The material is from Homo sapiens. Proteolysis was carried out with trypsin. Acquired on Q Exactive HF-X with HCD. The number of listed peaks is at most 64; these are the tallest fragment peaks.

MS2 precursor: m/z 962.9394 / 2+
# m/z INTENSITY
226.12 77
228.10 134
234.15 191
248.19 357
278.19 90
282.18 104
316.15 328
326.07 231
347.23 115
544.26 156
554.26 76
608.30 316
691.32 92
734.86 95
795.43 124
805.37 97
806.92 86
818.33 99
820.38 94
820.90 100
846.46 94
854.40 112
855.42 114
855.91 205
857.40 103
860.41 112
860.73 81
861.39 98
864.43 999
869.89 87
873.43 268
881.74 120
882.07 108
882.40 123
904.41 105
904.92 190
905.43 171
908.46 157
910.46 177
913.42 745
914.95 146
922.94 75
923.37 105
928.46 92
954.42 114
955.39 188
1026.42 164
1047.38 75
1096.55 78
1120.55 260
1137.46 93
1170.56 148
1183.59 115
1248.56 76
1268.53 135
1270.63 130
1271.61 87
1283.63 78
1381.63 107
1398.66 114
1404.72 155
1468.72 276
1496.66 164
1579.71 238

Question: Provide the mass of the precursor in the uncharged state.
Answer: 1923.864 Da; that is (m/z − 1.00728) times 2.

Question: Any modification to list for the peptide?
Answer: Yes, list phosphorylation on T14 and a SILAC label on K16.

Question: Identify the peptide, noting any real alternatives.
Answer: SVELDLNQAHMEET(ph)PK(+4)
Probability: 99%
Runners-up: nothing close

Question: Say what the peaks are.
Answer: 248.19: y2; 818.33: y6; 955.39: y7; 1026.42: y8; 1268.53: y10; 1381.63: y11; 691.32: y11++; 805.37: y13++; 869.89: y14++; 316.15: b3; 544.26: b5; 1496.66: b13; 857.40: y7-H3PO4; 928.46: y8-H3PO4; 1137.46: y9-NH3; 1170.56: y10-H3PO4; 1283.63: y11-H3PO4; 1398.66: y12-H3PO4; 820.90: y14-H3PO4++; 1579.71: b14-H3PO4; 954.42: parent-NH3++

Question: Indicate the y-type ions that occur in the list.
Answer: y2, y6, y7, y8, y10, y11, y13 and y14.

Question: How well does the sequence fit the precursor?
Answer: Calculated m/z: 962.9366; error: +2.9 ppm.

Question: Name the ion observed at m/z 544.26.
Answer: m/z 544.26 corresponds to b5, i.e. the first 5 residues (SVELD), charge 1+.

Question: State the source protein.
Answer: Maternal embryonic leucine zipper kinase (MELK, Q14680), residues 505 to 520.